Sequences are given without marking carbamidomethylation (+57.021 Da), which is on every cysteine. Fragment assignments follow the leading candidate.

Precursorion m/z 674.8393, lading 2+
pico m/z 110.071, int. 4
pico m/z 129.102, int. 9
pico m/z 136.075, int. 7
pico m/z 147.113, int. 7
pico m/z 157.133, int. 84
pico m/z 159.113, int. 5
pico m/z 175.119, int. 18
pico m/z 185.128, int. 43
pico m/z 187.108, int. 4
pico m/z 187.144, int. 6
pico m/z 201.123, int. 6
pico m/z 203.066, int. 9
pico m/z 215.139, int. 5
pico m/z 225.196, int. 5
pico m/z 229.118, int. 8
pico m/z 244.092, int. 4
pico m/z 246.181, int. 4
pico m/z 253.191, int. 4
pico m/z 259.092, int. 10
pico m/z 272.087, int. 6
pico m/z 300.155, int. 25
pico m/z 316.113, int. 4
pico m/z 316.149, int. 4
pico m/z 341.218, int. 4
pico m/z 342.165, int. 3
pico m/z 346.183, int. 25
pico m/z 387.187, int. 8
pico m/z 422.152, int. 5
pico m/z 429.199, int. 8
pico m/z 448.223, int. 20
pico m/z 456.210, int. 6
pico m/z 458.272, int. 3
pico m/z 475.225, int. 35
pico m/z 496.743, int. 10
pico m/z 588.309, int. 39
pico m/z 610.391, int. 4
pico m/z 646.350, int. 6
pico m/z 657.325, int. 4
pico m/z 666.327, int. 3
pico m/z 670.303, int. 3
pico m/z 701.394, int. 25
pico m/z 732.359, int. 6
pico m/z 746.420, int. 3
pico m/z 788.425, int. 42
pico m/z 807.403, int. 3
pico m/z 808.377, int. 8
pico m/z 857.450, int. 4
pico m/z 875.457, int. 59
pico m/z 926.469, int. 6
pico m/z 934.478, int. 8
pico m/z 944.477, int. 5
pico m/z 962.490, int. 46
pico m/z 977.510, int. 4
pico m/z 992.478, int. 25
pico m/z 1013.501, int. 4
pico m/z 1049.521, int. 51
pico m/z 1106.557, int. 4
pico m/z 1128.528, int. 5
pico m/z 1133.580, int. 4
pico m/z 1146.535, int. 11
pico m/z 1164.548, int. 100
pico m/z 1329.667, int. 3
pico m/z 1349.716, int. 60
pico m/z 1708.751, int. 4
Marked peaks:
a2 157.133
y1 175.119
b2 185.128
int SL 201.123
int DS 203.066
int LD 229.118
b3 300.155
int LDS 316.149
y3 346.183
b4 387.187
b5-H2O 456.210
y4 475.225
y5 588.309
parent-NH3(2+) 666.327
y6 701.394
y7 788.425
y8-H2O 857.450
y8 875.457
y9-H2O 944.477
y9 962.490
y10 1049.521
y11-H2O 1146.535
y11 1164.548
Candidate peptides: {"ALDSSSSLIEGNR": 0.99}
PTMs: none | Elemental formula: C54H93N17O23 | Theoretical neutral mass: 1347.6630 Da | Cleavages seen: 10 of 12 | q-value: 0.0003 | Residues whose order the peaks leave open: A1-L2, G11-N12

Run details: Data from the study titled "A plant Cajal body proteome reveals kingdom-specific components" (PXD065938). Species sampled: Nicotiana benthamiana. Sample details: material: leaf nuclear fractions and isolated Cajal bodies; extract: fluorescence-activated sorted nuclei and particles, crosslink reversed; method: label-free, Orbitrap Exploris 480, top20 HCD; pooled peak list. The proteins had been digested by trypsin. Fragment peaks have been charge-reduced to 1+ wherever their charge could be determined.